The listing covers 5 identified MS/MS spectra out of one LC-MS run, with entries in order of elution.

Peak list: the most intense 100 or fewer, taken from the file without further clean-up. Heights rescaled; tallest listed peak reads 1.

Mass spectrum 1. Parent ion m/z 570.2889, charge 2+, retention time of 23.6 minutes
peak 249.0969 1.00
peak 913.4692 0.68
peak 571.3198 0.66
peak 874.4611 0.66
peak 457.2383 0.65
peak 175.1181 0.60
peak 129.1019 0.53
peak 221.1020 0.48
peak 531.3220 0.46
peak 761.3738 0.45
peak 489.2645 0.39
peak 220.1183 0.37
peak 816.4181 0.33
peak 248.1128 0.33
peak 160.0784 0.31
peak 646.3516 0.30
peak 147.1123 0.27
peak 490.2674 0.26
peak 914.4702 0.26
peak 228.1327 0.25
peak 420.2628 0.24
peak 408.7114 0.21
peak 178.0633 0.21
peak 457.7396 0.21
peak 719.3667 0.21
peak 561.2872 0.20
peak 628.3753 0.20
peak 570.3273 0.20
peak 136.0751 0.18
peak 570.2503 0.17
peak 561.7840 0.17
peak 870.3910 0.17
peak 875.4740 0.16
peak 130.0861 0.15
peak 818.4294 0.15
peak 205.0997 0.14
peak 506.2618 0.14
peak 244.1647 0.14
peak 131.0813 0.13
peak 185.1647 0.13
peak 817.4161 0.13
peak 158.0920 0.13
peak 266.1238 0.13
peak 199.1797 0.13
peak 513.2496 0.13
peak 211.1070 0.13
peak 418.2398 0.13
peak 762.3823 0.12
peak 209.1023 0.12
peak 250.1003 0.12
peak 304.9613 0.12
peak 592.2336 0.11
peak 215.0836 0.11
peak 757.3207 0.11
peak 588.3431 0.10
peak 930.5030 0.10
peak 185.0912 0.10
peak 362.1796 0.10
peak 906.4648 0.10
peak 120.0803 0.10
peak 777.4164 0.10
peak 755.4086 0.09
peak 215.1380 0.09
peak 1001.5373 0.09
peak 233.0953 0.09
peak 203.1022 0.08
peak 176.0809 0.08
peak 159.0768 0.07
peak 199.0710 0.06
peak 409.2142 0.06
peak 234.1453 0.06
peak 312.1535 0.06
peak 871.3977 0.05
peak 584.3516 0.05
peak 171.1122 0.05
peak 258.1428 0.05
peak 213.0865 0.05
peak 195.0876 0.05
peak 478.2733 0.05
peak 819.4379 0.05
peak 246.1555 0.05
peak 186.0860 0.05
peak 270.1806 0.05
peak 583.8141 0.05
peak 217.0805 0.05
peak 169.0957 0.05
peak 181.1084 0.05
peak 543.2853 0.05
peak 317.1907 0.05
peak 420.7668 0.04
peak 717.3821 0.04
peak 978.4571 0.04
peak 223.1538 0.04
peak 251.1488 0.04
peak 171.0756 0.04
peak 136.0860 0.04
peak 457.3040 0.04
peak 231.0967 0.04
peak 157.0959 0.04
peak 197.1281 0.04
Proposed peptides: {"QHLDDITAAR": "near certain"}
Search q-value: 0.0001
From protein: DNA-directed RNA polymerase II subunit GRINL1A (Polr2m, Q6P6I6)
Organism: Mus musculus
Peak identities: 158.09: y(1)-NH3, 175.12: y(1), 246.16: y(2), 248.11: b(2)-H2O, 249.10: b(2)-NH3, 250.10: b(2)-NH3 M+1, 266.12: b(2), 317.19: y(3), 362.18: b(3)-NH3, 418.24: y(4), 506.26: y(9)^2, 531.32: y(5), 561.29: p-H2O^2, 561.78: p-H2O^2 M+1, 592.23: b(5)-NH3, 646.35: y(6), 761.37: y(7), 762.38: y(7) M+1, 874.46: y(8)

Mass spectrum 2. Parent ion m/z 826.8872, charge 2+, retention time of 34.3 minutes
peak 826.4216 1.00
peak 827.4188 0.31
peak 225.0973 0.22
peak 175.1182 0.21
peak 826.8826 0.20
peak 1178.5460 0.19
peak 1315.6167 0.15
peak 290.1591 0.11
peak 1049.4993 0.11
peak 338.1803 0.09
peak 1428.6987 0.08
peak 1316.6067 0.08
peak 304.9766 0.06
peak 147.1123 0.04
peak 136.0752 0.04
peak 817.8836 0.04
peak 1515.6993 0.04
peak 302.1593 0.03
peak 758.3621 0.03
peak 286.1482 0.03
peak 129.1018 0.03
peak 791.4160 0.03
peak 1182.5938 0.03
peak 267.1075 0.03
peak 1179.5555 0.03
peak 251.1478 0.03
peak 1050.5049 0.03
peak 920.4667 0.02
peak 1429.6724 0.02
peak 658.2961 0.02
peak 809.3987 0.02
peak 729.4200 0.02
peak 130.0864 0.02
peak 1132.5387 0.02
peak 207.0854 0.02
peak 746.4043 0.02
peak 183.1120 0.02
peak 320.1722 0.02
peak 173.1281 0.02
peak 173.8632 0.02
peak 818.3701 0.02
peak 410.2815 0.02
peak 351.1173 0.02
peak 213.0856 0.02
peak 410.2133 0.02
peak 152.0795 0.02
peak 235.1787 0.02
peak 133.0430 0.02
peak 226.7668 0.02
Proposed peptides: {"HSLHEEENNIFQR": "near certain"}
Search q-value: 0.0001
From protein: 5-cytosine rRNA methyltransferase NSUN4 (Nsun4, Q9CZ57)
Organism: Mus musculus
Peak identities: 175.12: y(1), 207.09: b(2)-H2O, 225.10: b(2), 251.15: LH internal, 267.11: HE internal, 286.15: y(2)-NH3, 320.17: b(3)-H2O, 338.18: b(3), 658.30: y(10)^2, 758.36: y(12)^2, 791.42: y(6), 817.88: p-H2O^2, 818.37: p-NH3^2, 920.47: y(7), 1049.50: y(8), 1050.50: y(8) M+1, 1178.55: y(9), 1179.56: y(9) M+1, 1315.62: y(10), 1428.70: y(11), 1515.70: y(12)

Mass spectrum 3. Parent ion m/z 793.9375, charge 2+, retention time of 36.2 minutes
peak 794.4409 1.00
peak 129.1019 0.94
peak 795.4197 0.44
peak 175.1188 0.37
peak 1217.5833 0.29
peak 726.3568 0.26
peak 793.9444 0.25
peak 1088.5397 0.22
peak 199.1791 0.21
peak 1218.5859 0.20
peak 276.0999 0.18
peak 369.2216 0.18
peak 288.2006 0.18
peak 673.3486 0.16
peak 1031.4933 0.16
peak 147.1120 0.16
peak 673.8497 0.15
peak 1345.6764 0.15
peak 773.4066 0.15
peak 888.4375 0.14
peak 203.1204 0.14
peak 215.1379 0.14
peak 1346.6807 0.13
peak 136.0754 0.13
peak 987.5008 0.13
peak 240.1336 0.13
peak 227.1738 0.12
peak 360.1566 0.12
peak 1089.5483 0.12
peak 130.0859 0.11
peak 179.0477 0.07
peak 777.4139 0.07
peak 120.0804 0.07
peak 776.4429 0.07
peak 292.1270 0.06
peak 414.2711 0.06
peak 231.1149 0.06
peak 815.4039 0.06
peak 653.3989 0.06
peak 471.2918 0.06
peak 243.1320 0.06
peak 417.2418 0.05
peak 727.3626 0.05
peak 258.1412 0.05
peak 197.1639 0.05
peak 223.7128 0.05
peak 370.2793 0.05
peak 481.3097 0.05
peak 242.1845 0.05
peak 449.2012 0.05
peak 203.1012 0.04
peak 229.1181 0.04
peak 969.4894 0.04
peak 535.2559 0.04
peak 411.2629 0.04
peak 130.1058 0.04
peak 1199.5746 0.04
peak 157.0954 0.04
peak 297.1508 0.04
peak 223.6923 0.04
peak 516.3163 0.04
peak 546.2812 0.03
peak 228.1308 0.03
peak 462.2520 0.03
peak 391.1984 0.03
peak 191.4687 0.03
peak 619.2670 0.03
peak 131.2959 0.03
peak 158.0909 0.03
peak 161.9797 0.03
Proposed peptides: {"KIKETVDQVEELR": "near certain"}
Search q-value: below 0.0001
From protein: Cytoplasmic dynein 1 heavy chain 1 (Dync1h1, Q9JHU4)
Organism: Mus musculus
Peak identities: 158.09: y(1)-NH3, 175.12: y(1), 242.18: b(2), 288.20: y(2), 370.28: b(3), 417.24: y(3), 481.31: b(4)-H2O, 546.28: y(4), 673.35: y(11)^2, 673.85: y(11)^2 M+1, 773.41: y(6), 888.44: y(7), 969.49: y(8)-H2O, 987.50: y(8), 1088.54: y(9), 1089.55: y(9) M+1, 1199.57: y(10)-H2O, 1217.58: y(10), 1218.59: y(10) M+1, 1345.68: y(11), 1346.68: y(11) M+1

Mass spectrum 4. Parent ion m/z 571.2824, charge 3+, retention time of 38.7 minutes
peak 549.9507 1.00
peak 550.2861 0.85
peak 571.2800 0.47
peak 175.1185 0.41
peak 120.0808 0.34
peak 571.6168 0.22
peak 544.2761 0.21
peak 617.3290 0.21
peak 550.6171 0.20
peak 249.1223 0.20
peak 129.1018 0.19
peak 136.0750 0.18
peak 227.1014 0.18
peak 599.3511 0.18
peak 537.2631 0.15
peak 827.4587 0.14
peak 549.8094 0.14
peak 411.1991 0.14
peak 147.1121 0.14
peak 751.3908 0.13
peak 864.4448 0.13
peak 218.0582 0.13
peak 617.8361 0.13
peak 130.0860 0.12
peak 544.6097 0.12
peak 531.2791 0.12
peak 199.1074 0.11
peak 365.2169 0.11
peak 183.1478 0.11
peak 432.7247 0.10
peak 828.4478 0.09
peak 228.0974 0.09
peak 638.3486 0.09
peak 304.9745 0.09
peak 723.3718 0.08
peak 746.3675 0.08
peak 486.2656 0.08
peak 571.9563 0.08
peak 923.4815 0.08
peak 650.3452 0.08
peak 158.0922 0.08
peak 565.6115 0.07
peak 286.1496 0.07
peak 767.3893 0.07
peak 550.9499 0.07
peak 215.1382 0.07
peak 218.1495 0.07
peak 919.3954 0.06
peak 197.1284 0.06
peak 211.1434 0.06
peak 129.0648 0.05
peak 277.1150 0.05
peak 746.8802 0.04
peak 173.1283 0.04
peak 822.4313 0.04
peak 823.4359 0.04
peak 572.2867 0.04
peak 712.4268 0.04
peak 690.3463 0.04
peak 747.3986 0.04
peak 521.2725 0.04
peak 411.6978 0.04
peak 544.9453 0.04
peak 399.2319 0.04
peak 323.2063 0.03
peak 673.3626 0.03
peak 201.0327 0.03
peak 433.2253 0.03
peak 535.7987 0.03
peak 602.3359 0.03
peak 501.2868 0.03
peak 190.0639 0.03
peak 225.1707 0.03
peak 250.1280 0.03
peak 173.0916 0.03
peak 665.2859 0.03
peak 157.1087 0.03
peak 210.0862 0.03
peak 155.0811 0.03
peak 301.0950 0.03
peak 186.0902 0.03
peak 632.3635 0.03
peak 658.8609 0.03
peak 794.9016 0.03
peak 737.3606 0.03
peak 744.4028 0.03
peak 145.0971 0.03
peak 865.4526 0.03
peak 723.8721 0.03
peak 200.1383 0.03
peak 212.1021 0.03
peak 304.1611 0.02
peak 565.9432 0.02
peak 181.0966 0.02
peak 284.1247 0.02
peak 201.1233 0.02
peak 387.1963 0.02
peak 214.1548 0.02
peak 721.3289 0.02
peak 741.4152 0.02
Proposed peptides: {"RIESLIDRDYM[+15.9949]ER": "near certain"}
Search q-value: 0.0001
Peak identities: 136.08: imm. Y, 157.11: y(1)-H2O, 158.09: y(1)-NH3, 175.12: y(1), 286.15: y(2)-H2O, 304.16: y(2), 387.20: y(3)-CH4SO, 399.23: b(3), 486.27: b(4), 549.95: p-CH4SO^3, 550.29: p-CH4SO^3 M+1, 550.62: p-CH4SO^3 M+2, 550.95: p-CH4SO^3 M+3, 565.61: p-NH3^3, 565.94: p-NH3^3 M+1, 571.28: p^3, 571.62: p^3 M+1, 571.96: p^3 M+2, 572.29: p^3 M+3, 599.35: b(5), 665.29: y(5)-CH4SO, 712.43: b(6), 827.46: b(7)

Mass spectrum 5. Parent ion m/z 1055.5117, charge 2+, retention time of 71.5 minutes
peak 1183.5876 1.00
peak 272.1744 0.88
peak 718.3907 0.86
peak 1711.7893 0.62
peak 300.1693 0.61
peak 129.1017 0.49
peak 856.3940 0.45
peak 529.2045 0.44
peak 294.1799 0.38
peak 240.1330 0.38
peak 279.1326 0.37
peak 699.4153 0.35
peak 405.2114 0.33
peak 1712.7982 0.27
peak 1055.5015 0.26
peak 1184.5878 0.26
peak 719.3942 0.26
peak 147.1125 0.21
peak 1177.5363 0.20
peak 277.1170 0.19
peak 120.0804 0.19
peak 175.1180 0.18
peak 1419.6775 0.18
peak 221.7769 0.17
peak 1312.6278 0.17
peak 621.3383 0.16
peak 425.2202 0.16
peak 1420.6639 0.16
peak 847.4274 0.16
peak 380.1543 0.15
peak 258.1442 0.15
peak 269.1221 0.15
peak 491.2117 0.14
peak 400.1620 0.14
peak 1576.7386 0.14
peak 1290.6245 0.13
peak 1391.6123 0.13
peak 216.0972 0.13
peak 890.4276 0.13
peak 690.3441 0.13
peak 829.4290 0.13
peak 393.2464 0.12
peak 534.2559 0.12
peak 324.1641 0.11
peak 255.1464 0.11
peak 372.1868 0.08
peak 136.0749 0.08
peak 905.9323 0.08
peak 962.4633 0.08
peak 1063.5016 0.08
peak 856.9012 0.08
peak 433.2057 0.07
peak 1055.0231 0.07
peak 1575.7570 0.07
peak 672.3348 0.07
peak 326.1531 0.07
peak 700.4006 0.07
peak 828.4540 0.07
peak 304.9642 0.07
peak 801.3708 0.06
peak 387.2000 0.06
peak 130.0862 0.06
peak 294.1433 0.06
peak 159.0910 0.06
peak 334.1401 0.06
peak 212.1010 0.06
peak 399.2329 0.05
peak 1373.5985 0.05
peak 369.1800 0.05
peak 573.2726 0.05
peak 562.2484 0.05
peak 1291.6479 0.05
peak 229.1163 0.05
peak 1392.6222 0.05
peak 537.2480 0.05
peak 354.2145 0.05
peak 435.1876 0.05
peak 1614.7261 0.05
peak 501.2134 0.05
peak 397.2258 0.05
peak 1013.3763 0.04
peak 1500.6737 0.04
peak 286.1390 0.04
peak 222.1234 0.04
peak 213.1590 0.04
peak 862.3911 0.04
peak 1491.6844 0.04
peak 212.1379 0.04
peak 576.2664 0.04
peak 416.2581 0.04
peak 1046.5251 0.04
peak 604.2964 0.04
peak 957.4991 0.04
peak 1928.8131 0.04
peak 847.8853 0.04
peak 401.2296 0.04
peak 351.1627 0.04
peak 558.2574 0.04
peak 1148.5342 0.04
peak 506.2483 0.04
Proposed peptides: {"WIVPGGGMEPEEEPSVAAVR": "near certain"}
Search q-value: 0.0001
Peak identities: 159.09: imm. W, 175.12: y(1), 212.10: PGG internal, 269.12: PGGG internal, 272.17: a(2), 300.17: b(2), 399.23: b(3), 400.16: PGGGM internal, 416.26: y(4), 529.20: PGGGME internal, 699.42: y(7), 828.45: y(8), 847.89: y(17)-NH3^2, 856.39: y(17)^2, 856.90: y(17)^2 M+1, 905.93: y(18)^2, 957.50: y(9), 962.46: y(19)^2, 1183.59: y(11), 1184.59: y(11) M+1, 1312.63: y(12), 1500.67: y(14), 1614.73: y(16), 1711.79: y(17), 1712.80: y(17) M+1
Probably mixed in: EKFEGVELNTDEPPMVFK (2+), giving 147.11: y(1), 258.14: b(2), 294.18: y(2), 393.25: y(3), 405.21: b(3), 534.26: b(4), 621.34: y(5), 690.34: b(6), 718.39: y(6), 847.43: y(7), 1063.50: y(9), 1290.62: y(11), 1419.68: y(12), 1575.76: y(14)

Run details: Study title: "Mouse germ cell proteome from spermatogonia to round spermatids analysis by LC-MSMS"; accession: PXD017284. The sample comes from Mus musculus. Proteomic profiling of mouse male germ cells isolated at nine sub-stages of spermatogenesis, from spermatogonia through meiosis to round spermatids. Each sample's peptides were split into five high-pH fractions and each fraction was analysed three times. Recorded for this sample: material: male germ cells; fraction: fraction 1. Protein cleavage by trypsin. MS2 spectra: HCD, acquired on Q Exactive HF.